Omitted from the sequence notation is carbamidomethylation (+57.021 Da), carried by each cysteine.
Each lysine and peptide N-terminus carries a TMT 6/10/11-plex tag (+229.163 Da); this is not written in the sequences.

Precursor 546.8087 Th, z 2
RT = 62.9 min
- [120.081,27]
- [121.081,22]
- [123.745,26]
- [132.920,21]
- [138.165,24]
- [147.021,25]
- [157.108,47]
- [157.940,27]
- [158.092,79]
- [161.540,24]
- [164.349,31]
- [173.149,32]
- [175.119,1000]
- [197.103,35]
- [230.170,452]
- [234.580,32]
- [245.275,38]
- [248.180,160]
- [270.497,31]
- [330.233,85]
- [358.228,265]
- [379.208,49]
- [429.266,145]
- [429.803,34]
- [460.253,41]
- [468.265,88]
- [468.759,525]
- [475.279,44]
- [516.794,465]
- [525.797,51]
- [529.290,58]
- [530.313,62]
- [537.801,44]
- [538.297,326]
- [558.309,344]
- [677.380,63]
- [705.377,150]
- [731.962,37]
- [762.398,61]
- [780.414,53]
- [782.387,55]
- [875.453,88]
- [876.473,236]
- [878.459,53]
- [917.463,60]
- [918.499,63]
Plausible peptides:
1) QAEFGRR (0.95)
Elemental formula: C44[13C]4H78N15[15N]O13; Calculated mass: 1091.6039 Da; Intensity explained: 57%; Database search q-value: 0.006; Neutral mass: 1091.603 Da; Order not shown by the fragments: none
What each peak is:
m/z 120.08: imm. F
m/z 157.11: y1-18
m/z 158.09: y1-17
m/z 175.12: y1
m/z 230.17: whole tag
m/z 330.23: a1
m/z 358.23: b1
m/z 429.27: b2
m/z 530.31: a3
m/z 537.80: precursor-18^2
m/z 538.30: precursor-17^2
m/z 558.31: b3
m/z 677.38: a4
m/z 705.38: b4
m/z 762.40: b5
m/z 918.50: b6

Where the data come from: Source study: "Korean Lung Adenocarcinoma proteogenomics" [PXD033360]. The specimen is from Homo sapiens. The sample: material: lung tissue; clinical group: never-smoker lung adenocarcinoma without EGFR or ALK alteration; extract: tryptic peptides, high-pH reversed-phase fraction, global proteome; fraction: 5. Enzyme: trypsin. The mass spectrometer used was Q Exactive, with HCD as the fragmentation method.